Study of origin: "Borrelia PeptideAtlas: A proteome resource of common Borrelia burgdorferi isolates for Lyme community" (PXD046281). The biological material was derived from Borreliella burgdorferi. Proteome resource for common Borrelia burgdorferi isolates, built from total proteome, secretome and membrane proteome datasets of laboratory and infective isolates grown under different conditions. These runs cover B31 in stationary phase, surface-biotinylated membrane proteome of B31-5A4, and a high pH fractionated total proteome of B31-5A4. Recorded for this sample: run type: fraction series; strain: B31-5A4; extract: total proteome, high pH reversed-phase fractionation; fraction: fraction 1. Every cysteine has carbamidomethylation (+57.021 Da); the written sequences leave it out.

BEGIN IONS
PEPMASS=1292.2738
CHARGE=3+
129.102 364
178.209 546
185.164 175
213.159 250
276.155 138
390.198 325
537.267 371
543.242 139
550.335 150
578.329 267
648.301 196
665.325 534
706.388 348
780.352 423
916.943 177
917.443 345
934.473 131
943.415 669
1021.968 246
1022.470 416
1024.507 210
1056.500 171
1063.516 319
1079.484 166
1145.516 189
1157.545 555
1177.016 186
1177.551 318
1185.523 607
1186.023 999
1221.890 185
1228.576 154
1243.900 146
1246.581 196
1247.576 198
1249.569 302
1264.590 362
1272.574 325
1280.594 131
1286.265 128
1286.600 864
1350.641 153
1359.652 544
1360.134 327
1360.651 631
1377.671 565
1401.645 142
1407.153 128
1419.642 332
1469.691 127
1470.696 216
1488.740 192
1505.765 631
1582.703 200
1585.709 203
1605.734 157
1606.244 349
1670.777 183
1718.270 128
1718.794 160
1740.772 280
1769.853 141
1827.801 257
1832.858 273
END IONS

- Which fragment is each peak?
  129.102 [y1-18], 185.164 [a2], 213.159 [b2], 276.155 [y2], 390.198 [y3], 537.267 [y4], 543.242 [internal PDDSK], 550.335 [a5], 578.329 [b5], 648.301 [y5-17], 665.325 [y5], 706.388 [b6], 780.352 [y6], 916.943 [b16^2+], 917.443 [b8-17], 934.473 [b8], 943.415 [y7], 1021.968 [y17^2+], 1022.470 [y17^2+ 13C], 1024.507 [b18^2+], 1056.500 [y8], 1063.516 [b9], 1079.484 [y18^2+], 1157.545 [y9], 1177.016 [y20-17^2+], 1177.551 [b10], 1185.523 [y20^2+], 1186.023 [y20^2+ 13C], 1228.576 [b22^2+], 1246.581 [b11-18], 1247.576 [b11-18 13C], 1249.569 [y21^2+], 1264.590 [b11], 1272.574 [y10], 1286.265 [p-18^3+], 1286.600 [p-17^3+], 1350.641 [b24-18^2+], 1360.651 [b12-17], 1377.671 [b12], 1419.642 [y11], 1488.740 [b13-17], 1505.765 [b13], 1582.703 [y12], 1605.734 [b28^2+], 1606.244 [b28^2+ 13C], 1740.772 [y14], 1827.801 [y15]

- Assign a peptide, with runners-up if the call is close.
  VLLDHQNNENSIKPDDSKSGTYFDTIYN[Deamidated]QFNEK
ID confidence: 98%

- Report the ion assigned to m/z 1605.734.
  m/z 1605.734 is due to b28^2+, that is, the first 28 residues (VLLDHQNNENSIKPDDSKSGTYFDTIYN), charge 2+.

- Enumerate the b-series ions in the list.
  b2, b5, b6, b8, b9, b10, b11, b12, b13, b16, b18, b22 and b28.

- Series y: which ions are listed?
  y2, y3, y4, y5, y6, y7, y8, y9, y10, y11, y12, y14, y15, y17, y18, y20 and y21.

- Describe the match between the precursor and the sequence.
  theoretical_mz=1292.2729; error=+0.7 ppm.